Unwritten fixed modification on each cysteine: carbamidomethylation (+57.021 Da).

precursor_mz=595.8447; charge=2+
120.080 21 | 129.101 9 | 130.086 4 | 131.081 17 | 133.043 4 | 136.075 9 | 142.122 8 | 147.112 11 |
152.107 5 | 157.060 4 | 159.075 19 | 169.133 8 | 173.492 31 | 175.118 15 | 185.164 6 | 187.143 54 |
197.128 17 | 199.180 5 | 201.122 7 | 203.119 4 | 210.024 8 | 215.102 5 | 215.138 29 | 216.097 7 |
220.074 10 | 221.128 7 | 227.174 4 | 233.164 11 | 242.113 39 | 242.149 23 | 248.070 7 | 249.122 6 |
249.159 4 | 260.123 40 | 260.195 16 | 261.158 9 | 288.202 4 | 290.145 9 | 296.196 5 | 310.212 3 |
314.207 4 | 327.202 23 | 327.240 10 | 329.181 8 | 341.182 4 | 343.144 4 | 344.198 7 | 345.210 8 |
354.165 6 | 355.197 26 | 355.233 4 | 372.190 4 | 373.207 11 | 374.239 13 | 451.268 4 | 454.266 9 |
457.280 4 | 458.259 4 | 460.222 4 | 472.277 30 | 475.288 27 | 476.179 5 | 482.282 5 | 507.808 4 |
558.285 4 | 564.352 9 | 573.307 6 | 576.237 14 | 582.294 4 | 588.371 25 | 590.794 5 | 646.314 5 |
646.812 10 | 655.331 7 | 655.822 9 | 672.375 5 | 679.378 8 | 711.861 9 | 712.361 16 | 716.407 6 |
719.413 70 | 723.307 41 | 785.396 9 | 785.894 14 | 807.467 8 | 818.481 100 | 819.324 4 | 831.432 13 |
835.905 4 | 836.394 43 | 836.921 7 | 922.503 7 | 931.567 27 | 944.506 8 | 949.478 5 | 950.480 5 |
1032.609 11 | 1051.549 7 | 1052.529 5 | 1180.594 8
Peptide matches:
* SATIVMLTNLK (prob. 99%)
Elemental formula: C52H95N13O16S
Calculated monoisotopic mass: 1189.6740 Da
Matched intensity: 44%
Bonds covered: 9 of 10
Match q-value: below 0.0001
Protein: Receptor-type tyrosine-protein phosphatase epsilon (Ptpre, P49446)
Location: 226-236
Order taken from the database: S1-A2
Labelled peaks: y1-H2O (129.101) | y1-NH3 (130.086) | a2 (131.081) | y1 (147.112) | b2 (159.075) | internal-TN (216.097) | b3-H2O (242.113) | b3 (260.123) | y2 (260.195) | internal-TIV-H2O (296.196) | internal-TIV (314.207) | internal-LTN (329.181) | internal-IVM (344.198) | b4-H2O (355.197) | b4 (373.207) | y3 (374.239) | b5-H2O (454.266) | y4-H2O (457.280) | y4-NH3 (458.259) | internal-MLTN (460.222) | b5 (472.277) | y4 (475.288) | y9-H2O++ (507.808) | y5 (588.371) | b7 (716.407) | y6 (719.413) | y7 (818.481) | y8 (931.567) | y9 (1032.609)
Another precursor seems to contribute: LTFLEEEDKDLYIR [z=3] - y1 (175.118) | b2 (215.138) | y2 (288.202) | y3 (451.268) | y4 (564.352) | y5 (679.378) | y6 (807.467) | y7 (922.503)

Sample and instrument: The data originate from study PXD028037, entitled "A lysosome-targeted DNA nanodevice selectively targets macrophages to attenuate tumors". Taxon: Mus musculus. Proteins were subjected to digestion with trypsin. Fragment spectra were generated by HCD and measured on Orbitrap Fusion Lumos.